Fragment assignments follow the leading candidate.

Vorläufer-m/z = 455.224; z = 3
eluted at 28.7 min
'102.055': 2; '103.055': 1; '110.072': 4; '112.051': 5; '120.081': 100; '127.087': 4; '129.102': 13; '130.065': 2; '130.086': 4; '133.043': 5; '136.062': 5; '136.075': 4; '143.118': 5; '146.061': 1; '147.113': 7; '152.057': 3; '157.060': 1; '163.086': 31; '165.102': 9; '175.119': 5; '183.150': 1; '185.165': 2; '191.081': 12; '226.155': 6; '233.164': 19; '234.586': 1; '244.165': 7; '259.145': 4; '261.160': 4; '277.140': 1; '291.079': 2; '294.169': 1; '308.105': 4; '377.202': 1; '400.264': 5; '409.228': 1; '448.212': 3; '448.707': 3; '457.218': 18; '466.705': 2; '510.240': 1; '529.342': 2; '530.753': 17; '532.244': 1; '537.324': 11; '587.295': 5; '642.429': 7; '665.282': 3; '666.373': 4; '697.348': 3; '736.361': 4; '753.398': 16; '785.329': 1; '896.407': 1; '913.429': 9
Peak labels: {"y1 +K": 147.113, "y2 +P": 244.165, "y3 +R": 400.264, "y4 +H": 537.324, "y5 +E": 666.373, "y6 +S": 753.398, "y6^2": 377.202, "y7 +C(cam)": 913.429, "y7^2": 457.218, "y8^2 +F": 530.753, "y9^2 +L": 587.295, "b1 +(carb)-F": 191.081, "y1-H2O": 129.102, "y1-NH3": 130.086, "y2-H2O": 226.155, "y7-NH3": 896.407, "y7-H2O^2": 448.212, "y7-NH3^2": 448.707, "a1": 163.086, "internal LF-CO": 233.164, "internal LF": 261.160, "internal HR": 294.169, "internal FC(cam)": 308.105, "internal SEHR": 510.240, "imm(E)": 102.055, "imm(H)": 110.072, "imm(F)": 120.081, "imm(C(cam))": 133.043}
Shortlist: {"(carb)-FLFC(cam)SEHRPK": "99%"}
Modifications: carbamylation on the N-terminus and carbamidomethylation on C4
Matched intensity: 79%
Bonds covered: 9 of 9
From protein: High mobility group protein B2 (HMGB2, P26583)
Observed mass: 1362.650 Da
Order not shown by the fragments: none

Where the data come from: The sample under study is from Homo sapiens. Sample details: material: lung tissue; clinical group: lung squamous cell carcinoma tumor; method: label-free LC-MS/MS, Q Exactive, basic reversed-phase fractionation; fraction: bRPLC fraction 05. Fragmentation | HCD.